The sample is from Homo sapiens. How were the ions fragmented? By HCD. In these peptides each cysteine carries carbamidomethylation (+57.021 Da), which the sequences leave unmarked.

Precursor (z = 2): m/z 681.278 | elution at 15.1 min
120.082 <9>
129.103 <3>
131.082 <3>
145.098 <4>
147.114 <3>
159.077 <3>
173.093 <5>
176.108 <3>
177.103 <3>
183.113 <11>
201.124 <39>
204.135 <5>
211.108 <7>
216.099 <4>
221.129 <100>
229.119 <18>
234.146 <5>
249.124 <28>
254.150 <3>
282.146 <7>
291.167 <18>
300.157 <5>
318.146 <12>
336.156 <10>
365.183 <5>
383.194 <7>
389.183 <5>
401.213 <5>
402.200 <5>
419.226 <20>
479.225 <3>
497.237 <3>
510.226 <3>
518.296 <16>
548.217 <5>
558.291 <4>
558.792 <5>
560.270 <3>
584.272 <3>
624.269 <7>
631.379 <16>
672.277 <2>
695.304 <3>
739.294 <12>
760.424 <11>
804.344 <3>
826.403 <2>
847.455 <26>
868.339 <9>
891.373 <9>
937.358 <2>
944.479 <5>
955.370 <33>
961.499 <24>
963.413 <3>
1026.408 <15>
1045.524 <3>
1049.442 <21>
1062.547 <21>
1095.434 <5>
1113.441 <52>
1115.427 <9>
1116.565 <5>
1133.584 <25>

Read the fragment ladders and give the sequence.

The precursor appears at m/z 681.278 with charge 2+; its neutral mass is 1360.541 Da.

For the y series, read from the C-terminus and start from water plus a proton (19.018):
y1 147.114: +128.096 = K
y2 234.146: +87.032 = S
y4 510.226: +276.080 = a gap that fits E + M(+15.99) (order open)
y5 624.269: +114.043 = N
y6 739.294: +115.025 = D
y7 868.339: +129.045 = E
y8 955.370: +87.031 = S
y9 1026.408: +71.038 = A
y10 1113.441: +87.033 = S
Gap between the last y ion and the whole peptide (MH+): 248.11 = a gap that fits F + T (order open)

b series | from N-terminus | start H+ (1.007):
b2 249.124: +248.117 = a gap that fits F + T (order open)
b3 336.156: +87.032 = S

So far the sequence reads [gap 248.117]SASEDN[gap 276.080]SK, with masses in place of the unread parts.

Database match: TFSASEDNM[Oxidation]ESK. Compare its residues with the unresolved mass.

The gap of 248.117 is TF, calculated 248.116.
The gap of 276.080 is M[Oxidation]E, calculated 276.078.
Whole peptide: calculated 1360.545 Da, measured 1360.541.

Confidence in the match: confident
Fragment annotation: 221.129 -> a(2); 1113.441 -> y(10); 955.370 -> y(8); 249.124 -> b(2); 1049.442 -> y(10)-CH4SO; 1026.408 -> y(9); 318.146 -> b(3)-H2O; 739.294 -> y(6); 336.156 -> b(3); 868.339 -> y(7); 891.373 -> y(8)-CH4SO; 120.082 -> F immonium; 624.269 -> y(5); 234.146 -> y(2); 548.217 -> y(10)-H2O^2+; 1095.434 -> y(10)-H2O; 389.183 -> b(4)-H2O; 129.103 -> y(1)-H2O; 159.077 -> SA internal; 510.226 -> y(4); 131.082 -> SA-CO internal; 560.270 -> y(5)-CH4SO; 147.114 -> y(1); 804.344 -> y(7)-CH4SO; 672.277 -> precursor-H2O^2+; 937.358 -> y(8)-H2O